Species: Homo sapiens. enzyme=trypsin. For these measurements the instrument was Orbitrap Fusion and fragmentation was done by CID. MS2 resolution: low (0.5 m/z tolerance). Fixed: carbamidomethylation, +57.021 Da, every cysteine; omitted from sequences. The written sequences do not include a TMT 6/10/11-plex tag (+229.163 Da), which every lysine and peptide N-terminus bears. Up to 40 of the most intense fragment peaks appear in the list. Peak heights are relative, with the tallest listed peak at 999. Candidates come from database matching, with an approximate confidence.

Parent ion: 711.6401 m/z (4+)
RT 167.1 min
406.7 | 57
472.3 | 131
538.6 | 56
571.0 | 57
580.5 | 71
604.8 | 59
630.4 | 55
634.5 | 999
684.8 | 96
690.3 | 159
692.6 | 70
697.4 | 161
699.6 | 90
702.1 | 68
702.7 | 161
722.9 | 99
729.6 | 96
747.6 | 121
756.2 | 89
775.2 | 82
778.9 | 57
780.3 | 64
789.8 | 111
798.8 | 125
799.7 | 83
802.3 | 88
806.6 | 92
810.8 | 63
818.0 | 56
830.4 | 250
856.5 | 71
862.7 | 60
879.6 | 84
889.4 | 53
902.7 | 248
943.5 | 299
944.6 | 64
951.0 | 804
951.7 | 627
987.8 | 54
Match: AAAAGSGDLPPLGPATLLALCVQHSAR [0.90]
Elemental formula: C121[13C]4H208N35[15N]O37S
Theoretical neutral mass: 2842.5326 Da
Explained intensity: 53%
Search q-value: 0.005
Measured neutral mass: 2842.531 Da
Assignments:
| m/z | ion |
|---|---|
| 697.4 | y6 |
| 684.8 | y12^2 |
| 902.7 | y17^2 |
| 951.0 | y18^2 |
| 830.4 | b8 |
| 943.5 | b9 |
| 702.7 | b14^2 |
| 630.4 | a6 |
| 634.5 | y18^3 or y11^2 |
| 729.6 | y21^3 or b15-H2O^2 |
| 944.6 | b9+i |